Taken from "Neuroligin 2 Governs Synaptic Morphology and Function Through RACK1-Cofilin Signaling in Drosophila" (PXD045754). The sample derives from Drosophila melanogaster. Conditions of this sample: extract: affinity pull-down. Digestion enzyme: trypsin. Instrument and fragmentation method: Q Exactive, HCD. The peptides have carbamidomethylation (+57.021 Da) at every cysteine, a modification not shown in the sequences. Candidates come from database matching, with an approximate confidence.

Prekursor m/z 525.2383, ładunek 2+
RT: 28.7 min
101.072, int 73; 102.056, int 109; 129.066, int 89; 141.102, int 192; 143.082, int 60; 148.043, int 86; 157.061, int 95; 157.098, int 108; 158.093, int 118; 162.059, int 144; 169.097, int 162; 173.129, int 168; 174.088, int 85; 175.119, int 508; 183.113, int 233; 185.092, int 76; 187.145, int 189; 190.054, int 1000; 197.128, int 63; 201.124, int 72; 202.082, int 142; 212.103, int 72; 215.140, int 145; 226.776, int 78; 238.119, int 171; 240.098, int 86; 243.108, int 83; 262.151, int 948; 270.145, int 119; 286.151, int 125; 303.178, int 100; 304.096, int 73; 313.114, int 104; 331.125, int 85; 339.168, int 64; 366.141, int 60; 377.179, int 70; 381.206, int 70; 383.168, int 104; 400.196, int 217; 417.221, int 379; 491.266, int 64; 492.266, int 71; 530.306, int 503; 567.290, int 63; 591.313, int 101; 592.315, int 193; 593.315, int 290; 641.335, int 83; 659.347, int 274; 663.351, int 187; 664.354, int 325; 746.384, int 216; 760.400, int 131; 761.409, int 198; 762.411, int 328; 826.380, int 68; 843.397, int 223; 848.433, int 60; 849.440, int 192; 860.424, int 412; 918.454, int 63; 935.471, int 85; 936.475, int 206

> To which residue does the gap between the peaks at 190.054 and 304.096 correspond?
The distance between the peaks is 114.042, which fits the residue mass of asparagine (N), 114.043.

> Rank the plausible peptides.
1. [Acetyl]-M[Oxidation]NSEINQR [99%]

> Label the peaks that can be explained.
imm. Q 101.072; imm. E 102.056; y1-17 158.093; a1 162.059; y1 175.119; b1 190.054; b2-64 240.098; y2-17 286.151; y2 303.178; b2 304.096; int. NSE-18 313.114; int. NSE 331.125; y3-17 400.196; y3 417.221; y4 530.306; y5-18 641.335; y5 659.347; y6 746.384; y7-17 843.397; y7 860.424

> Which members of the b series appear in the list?
b1 and b2.

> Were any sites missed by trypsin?
No, none.

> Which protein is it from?
ATP-dependent 6-phosphofructokinase (Pfk, P52034), residues 1 to 8; it is shared, with other genes numbering 2.